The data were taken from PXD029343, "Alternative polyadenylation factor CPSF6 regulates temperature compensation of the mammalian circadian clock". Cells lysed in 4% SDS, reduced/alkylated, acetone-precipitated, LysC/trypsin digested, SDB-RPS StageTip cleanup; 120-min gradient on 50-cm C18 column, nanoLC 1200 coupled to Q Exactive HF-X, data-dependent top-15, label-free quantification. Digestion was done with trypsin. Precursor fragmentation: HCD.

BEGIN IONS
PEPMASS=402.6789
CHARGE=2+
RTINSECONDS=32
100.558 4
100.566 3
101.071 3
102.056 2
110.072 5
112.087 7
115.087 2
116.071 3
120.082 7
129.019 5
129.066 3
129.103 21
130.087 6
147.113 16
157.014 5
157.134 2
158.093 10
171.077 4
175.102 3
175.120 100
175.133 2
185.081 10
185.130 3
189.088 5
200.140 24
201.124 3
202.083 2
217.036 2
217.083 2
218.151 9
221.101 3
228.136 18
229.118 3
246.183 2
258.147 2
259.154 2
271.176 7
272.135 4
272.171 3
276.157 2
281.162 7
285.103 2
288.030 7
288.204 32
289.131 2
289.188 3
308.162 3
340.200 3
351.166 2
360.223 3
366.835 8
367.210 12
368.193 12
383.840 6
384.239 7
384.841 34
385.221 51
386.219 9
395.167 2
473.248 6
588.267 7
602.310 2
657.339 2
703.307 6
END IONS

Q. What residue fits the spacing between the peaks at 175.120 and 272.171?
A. The spacing of 97.051 matches proline (P), whose residue mass is 97.053.

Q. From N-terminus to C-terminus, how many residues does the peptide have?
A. Residue count: 7.

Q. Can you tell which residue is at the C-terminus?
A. That is arginine (R).

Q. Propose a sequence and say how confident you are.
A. TDDSNPR - 99%

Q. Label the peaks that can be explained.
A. 112.087 imm. R-NH3 | 158.093 y1-NH3 | 175.120 y1 | 189.088 a2 | 217.083 b2 | 272.171 y2 | 386.219 y3 | 473.248 y4 | 588.267 y5 | 703.307 y6

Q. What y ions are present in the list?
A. y1, y2, y3, y4, y5 and y6.

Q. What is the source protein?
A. WD repeat-containing protein 70 (WDR70, Q9NW82), residues 597 to 603.

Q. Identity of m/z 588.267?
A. You are looking at y5 at m/z 588.267, which corresponds to the last 5 residues (DSNPR), charge 1+.

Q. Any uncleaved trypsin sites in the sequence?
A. None.